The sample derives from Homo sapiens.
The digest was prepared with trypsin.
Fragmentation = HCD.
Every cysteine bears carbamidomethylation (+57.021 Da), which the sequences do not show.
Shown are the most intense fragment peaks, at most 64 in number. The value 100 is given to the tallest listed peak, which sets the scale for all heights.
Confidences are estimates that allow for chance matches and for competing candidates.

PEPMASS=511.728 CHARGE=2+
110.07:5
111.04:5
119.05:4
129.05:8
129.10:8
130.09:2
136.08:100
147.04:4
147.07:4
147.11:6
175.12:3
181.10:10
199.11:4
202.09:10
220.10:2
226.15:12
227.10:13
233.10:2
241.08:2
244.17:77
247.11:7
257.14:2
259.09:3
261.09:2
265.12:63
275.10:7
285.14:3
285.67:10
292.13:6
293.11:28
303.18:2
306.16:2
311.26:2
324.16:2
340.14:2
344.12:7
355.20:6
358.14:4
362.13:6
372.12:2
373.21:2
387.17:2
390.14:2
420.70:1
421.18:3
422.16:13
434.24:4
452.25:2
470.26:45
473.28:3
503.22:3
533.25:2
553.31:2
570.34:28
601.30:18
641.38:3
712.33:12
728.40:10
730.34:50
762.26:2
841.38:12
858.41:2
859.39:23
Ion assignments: 129.10 is y1-H2O, 130.09 is y1-NH3, 136.08 is imm(Y), 147.11 is y1, 199.11 is internal-PE-CO, 226.15 is y2-H2O, 227.10 is internal-PE, 233.10 is internal-EM-CO, 241.08 is internal-Q(deam)E-H2O, 244.17 is y2, 259.09 is internal-Q(deam)E, 261.09 is internal-EM, 265.12 is a2, 275.10 is b2-H2O, 293.11 is b2, 324.16 is internal-PEP, 340.14 is internal-EMP-H2O, 355.20 is y3-H2O, 358.14 is internal-EMP, 372.12 is internal-Q(deam)EM-H2O, 373.21 is y3, 390.14 is internal-Q(deam)EM, 422.16 is b3, 452.25 is y4-H2O, 470.26 is y4, 503.22 is prec-NH3^2, 601.30 is y5, 712.33 is y6-H2O, 730.34 is y6, 762.26 is b6-NH3, 841.38 is y7-H2O, 859.39 is y7
Interpretation: YQ(deam)EMPEPK
Confidence: 0.99
Lower-ranked matches: none found
PTMs: deamidation on Q2
Chemical formula: C45H67N9O16S
Intensity explained: 76%
Cleavages seen: 7 of 7
Protein: Protein FAN (NSMAF, Q92636)
Protein's organism: Homo sapiens